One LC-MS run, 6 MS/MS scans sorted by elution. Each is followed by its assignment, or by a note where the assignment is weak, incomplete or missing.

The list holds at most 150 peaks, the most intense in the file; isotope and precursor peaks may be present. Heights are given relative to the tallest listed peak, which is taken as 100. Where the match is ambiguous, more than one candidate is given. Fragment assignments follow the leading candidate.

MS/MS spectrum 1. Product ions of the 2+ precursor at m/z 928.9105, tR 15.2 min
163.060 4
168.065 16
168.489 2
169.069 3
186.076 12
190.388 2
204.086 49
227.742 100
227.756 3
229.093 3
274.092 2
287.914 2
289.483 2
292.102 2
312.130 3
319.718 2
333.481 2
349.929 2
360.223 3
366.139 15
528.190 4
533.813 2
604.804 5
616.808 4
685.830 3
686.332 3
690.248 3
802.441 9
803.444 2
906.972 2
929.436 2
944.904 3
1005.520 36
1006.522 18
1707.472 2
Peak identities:
- 360.223: y_3 +VNK
- 229.093: b_2 +NN
- 312.130: b_3-H2O
- 168.065: HexNAc-2H2O
- 186.076: HexNAc-H2O
- 204.086: HexNAc
- 366.139: HexHexNAc
- 528.190: Hex2HexNAc
- 604.804: Y2^2+
- 685.830: Y3^2+
- 802.441: Y0
- 1005.520: Y1
- 169.069: HexNAc-2H2O M+1
- 686.332: Y3^2+ M+1
- 803.444: Y0 M+1
- 1006.522: Y1 M+1
Candidate: NNTIVNK, glycosylated (about 1054 Da of glycan, composition uncertain) (prob. 90%)
Observed mass: 1855.806 Da

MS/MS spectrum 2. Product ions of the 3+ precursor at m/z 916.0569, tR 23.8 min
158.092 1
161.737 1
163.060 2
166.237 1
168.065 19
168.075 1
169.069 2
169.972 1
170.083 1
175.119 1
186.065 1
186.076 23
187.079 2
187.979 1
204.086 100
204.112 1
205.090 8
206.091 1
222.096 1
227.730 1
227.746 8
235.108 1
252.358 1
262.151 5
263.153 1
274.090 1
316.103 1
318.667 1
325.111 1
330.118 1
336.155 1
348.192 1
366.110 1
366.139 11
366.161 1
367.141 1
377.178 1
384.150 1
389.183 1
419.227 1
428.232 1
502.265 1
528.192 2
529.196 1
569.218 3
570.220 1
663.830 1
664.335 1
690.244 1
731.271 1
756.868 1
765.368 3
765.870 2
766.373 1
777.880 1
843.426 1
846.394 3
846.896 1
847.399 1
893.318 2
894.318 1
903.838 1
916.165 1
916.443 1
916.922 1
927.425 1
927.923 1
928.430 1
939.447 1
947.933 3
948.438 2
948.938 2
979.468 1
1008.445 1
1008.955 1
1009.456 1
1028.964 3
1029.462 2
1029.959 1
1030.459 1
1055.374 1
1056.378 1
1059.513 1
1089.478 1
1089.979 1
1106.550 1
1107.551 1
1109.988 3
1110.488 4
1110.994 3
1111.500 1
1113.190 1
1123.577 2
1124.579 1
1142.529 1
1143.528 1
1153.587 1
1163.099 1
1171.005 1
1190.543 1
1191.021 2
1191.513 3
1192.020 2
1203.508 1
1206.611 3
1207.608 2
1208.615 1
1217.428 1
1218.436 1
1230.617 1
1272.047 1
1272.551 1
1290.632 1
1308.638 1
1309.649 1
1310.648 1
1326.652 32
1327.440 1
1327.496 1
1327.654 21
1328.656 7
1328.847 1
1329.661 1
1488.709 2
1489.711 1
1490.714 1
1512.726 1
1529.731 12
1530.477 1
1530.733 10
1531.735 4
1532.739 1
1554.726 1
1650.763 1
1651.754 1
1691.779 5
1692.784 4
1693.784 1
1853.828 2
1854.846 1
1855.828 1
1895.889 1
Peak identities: nothing assigned
Candidate: unassigned
Observed mass: 2745.149 Da

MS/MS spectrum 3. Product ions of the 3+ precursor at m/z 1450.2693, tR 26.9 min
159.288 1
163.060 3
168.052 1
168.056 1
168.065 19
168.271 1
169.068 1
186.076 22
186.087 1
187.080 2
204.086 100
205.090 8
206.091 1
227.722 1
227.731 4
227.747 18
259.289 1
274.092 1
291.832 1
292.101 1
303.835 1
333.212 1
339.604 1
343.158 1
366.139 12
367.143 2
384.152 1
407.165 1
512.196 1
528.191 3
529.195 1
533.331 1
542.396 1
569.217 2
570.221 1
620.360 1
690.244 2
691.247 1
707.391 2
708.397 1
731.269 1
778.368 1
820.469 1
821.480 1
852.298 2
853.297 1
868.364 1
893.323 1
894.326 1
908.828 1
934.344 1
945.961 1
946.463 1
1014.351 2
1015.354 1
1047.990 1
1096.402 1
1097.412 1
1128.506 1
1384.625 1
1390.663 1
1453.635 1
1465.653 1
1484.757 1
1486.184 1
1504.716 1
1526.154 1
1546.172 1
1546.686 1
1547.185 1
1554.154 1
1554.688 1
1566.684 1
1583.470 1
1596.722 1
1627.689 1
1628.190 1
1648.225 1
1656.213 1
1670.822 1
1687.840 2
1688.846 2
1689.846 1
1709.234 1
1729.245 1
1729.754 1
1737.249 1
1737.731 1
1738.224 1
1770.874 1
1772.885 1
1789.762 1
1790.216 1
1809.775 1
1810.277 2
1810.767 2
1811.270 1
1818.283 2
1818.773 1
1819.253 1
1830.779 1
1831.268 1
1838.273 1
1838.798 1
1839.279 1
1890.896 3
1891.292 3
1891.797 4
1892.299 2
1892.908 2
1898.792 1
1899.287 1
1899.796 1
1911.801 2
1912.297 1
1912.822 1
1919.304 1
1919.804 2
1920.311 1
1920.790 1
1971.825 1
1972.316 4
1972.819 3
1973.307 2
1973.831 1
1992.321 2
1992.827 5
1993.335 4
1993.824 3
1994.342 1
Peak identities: nothing assigned
Candidate: no reliable match
Observed mass: 4347.786 Da

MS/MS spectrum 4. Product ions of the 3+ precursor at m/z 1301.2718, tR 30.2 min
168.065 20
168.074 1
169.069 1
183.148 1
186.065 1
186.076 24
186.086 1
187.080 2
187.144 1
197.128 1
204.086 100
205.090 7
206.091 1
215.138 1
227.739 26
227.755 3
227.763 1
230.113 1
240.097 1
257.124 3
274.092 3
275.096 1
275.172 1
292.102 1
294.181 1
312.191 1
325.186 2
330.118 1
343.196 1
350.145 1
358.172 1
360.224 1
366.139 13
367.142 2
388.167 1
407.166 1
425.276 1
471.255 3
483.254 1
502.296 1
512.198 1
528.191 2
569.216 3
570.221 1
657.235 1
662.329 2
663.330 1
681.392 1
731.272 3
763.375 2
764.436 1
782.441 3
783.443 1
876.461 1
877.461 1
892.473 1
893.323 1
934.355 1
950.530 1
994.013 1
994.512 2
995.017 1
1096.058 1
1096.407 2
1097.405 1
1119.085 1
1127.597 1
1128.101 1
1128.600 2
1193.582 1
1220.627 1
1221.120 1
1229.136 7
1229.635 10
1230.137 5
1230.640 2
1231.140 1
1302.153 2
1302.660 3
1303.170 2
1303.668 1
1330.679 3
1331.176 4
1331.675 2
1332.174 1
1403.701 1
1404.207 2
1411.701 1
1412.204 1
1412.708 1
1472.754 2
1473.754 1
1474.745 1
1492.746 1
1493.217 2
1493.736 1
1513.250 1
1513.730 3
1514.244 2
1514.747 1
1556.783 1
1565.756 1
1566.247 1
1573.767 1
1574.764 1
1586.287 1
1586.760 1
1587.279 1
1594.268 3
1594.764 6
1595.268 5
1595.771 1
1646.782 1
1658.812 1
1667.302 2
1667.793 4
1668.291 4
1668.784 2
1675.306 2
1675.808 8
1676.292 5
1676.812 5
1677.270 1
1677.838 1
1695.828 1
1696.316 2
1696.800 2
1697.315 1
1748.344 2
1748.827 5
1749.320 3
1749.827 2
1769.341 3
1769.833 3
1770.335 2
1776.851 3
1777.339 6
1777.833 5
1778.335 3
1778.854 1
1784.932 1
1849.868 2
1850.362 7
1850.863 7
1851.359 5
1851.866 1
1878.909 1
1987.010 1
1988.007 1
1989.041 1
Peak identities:
- 275.172: y_2 +QK
- 662.329: y_5 +C(+57.02)QV
- 763.375: y_6 +T
- 876.461: y_7 +L
- 1472.754: y_13
- 471.255: b_4
- 782.441: b_7 +PLT
- 325.186: b_3-H2O
- 168.065: HexNAc-2H2O
- 186.076: HexNAc-H2O
- 204.086: HexNAc
- 366.139: HexHexNAc
- 528.191: Hex2HexNAc
- 1127.597: Y0^2+
- 1229.136: Y1^2+
- 1330.679: Y2^2+
- 1403.701: Y2+Fuc^2+
- 1411.701: Y3^2+
- 187.144: int LT-CO
- 197.128: int LT-H2O
- 215.138: int LT
- 230.113: int TQ
- 257.124: int QQ
- 294.181: int PLT-H2O
- 312.191: int PLT
- 358.172: int TQQ
- 388.167: int C(+57.02)QV
- 483.254: int PASQV
- 169.069: HexNAc-2H2O M+1
- 187.080: HexNAc-H2O M+1
- 205.090: HexNAc M+1
- 206.091: HexNAc M+2
- 367.142: HexHexNAc M+1
- 663.330: y_5 M+1
- 783.443: b_7 M+1
- 877.461: y_7 M+1
- 1128.101: Y0^2+ M+1
- 1128.600: Y0^2+ M+2
- 1229.635: Y1^2+ M+1
- 1230.137: Y1^2+ M+2
- 1230.640: Y1^2+ M+3
- 1331.176: Y2^2+ M+1
- 1331.675: Y2^2+ M+2
- 1332.174: Y2^2+ M+3
- 1404.207: Y2+Fuc^2+ M+1
- 1412.204: Y3^2+ M+1
- 1412.708: Y3^2+ M+2
- 1473.754: y_13 M+1
- 1474.745: y_13 M+2
Candidate: ITQQPLTPASQVNLTC(+57.02)QVQK with an N-glycan of about 1648 Da, composition not settled (prob. 90%)
Observed mass: 3900.794 Da

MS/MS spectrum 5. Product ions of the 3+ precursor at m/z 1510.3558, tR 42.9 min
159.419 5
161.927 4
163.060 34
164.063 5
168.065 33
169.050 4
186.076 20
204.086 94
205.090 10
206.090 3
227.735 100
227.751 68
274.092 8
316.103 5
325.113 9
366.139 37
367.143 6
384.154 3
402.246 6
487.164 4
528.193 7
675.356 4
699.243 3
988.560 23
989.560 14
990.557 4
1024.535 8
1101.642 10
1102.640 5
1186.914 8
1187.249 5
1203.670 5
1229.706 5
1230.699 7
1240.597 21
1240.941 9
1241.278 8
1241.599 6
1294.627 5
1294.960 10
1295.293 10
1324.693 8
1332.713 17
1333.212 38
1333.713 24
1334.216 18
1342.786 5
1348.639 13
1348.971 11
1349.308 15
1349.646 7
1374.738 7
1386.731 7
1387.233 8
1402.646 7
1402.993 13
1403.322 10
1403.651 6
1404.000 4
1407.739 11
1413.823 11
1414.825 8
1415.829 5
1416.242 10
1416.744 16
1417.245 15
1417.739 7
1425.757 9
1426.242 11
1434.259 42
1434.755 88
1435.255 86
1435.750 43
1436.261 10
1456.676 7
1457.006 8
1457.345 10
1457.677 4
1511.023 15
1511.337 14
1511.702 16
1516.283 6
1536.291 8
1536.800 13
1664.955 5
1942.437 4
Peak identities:
- 402.246: y_4
- 988.560: y_9
- 1101.642: y_10 +L
- 1229.706: y_11 +Q
- 1342.786: y_12 +L
- 1413.823: y_13 +A
- 1203.670: y_23^2+
- 168.065: HexNAc-2H2O
- 186.076: HexNAc-H2O
- 204.086: HexNAc
- 366.139: HexHexNAc
- 528.193: Hex2HexNAc
- 1332.713: Y0^2+
- 1434.259: Y1^2+
- 205.090: HexNAc M+1
- 367.143: HexHexNAc M+1
- 989.560: y_9 M+1
- 990.557: y_9 M+2
- 1102.640: y_10 M+1
- 1230.699: y_11 M+1
- 1333.212: Y0^2+ M+1
- 1333.713: Y0^2+ M+2
- 1334.216: Y0^2+ M+3
- 1414.825: y_13 M+1
- 1415.829: y_13 M+2
- 1434.755: Y1^2+ M+1
- 1435.255: Y1^2+ M+2
- 1435.750: Y1^2+ M+3
Candidate: N(+1864.63)GSAGQLSQSAHLALQLPYNVLGLGR (prob. 90%)
Precursor error: -0.6 ppm; Observed mass: 4528.046 Da; Order not fixed by the main ion series: N1-S3, A4-L13, P18-L22, G23-R26

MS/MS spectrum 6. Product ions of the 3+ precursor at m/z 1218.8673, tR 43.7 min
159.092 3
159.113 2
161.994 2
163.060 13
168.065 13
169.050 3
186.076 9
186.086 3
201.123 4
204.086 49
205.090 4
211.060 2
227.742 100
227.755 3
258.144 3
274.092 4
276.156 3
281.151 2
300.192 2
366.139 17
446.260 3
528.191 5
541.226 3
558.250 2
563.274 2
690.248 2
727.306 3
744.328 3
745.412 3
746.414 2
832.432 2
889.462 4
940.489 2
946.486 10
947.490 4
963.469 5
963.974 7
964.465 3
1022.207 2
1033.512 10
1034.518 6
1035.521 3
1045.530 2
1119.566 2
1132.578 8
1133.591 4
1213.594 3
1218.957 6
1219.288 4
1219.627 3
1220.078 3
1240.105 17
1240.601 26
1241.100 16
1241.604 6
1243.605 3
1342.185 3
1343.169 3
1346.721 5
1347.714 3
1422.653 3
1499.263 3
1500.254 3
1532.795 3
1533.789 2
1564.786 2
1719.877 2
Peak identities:
- 276.156: y_2 +EK
- 446.260: y_4 +AV
- 281.151: y_5^2+ +D
- 745.412: y_7 +AL
- 832.432: y_8 +S
- 889.462: y_9 +G
- 946.486: y_10 +G
- 1033.512: y_11 +S
- 1132.578: y_12 +V
- 1346.721: y_14 +TL
- 1532.795: y_15 +W
- 186.086: b_2 +NA
- 558.250: b_6
- 744.328: b_7 +W
- 1243.605: b_11
- 258.144: y_2-H2O
- 541.226: b_6-NH3
- 727.306: b_7-NH3
- 168.065: HexNAc-2H2O
- 186.076: HexNAc-H2O
- 204.086: HexNAc
- 366.139: HexHexNAc
- 528.191: Hex2HexNAc
- 1240.105: Y1^2+
- 1422.653: Y3^2+
- 300.192: int LVS
- 159.092: immonium W
- 205.090: HexNAc M+1
- 746.414: y_7 M+1
- 947.490: y_10 M+1
- 1034.518: y_11 M+1
- 1035.521: y_11 M+2
- 1133.591: y_12 M+1
- 1240.601: Y1^2+ M+1
- 1241.100: Y1^2+ M+2
- 1241.604: Y1^2+ M+3
- 1347.714: y_14 M+1
- 1533.789: y_15 M+1
Candidate: N(+1378.48)ATEAAWWTLVSGGSALDAVEK (prob. 90%)
Precursor error: -2.1 ppm; Observed mass: 3653.580 Da; Order not fixed by the main ion series: N1-A2, T3-A6, T9-L10, A16-L17, A19-V20, E21-K22

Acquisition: Peptides were produced with trypsin as the protease. Fragmentation: HCD.